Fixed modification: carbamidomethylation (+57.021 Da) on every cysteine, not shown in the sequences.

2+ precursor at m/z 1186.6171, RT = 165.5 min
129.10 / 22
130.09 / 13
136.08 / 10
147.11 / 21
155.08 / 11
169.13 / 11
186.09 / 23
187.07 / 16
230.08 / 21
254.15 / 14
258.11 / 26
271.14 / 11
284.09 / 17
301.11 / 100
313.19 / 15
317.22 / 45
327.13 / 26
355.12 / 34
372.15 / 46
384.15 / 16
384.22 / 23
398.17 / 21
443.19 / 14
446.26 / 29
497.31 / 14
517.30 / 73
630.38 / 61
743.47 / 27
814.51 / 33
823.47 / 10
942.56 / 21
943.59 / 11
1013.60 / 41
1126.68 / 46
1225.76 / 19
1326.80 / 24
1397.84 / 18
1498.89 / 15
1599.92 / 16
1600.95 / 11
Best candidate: ANDAAGDGTTTATVLAQAIIAEGLK, 99%
Elemental formula: C100H170N28O38
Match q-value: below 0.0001
Organism: Proteus mirabilis
Precursor neutral mass: 2371.220 Da
Order not shown by the fragments: A1-N2, G6-T9, G23-L24
Ion assignments: 147.11 y1+; 317.22 y3+; 446.26 y4+; 517.30 y5+; 630.38 y6+; 743.47 y7+; 814.51 y8+; 942.56 y9+; 1013.60 y10+; 1126.68 y11+; 1225.76 y12+; 1326.80 y13+; 1397.84 y14+; 1498.89 y15+; 1599.92 y16+; 186.09 b2+; 301.11 b3+; 372.15 b4+; 443.19 b5+; 129.10 y1-H2O+; 130.09 y1-NH3+; 284.09 b3-NH3+; 355.12 b4-NH3+; 187.07 internal DA; 230.08 internal ND; 258.11 internal DAA; 271.14 internal AQA; 313.19 internal LAQ; 384.22 internal LAQA

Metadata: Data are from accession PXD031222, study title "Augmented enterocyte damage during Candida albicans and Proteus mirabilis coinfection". Species in the dataset: Candida albicans and Proteus mirabilis HI4320. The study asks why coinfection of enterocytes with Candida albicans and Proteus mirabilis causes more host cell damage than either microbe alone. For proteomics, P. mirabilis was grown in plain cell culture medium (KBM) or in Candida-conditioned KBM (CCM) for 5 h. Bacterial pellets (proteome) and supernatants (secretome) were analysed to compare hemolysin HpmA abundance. Sample conditions: strain: HI4320; medium: KBM cell culture medium; treatment: none (unconditioned medium); time: 5 h. Digest: trypsin. What were the spectra measured on? Q Exactive HF.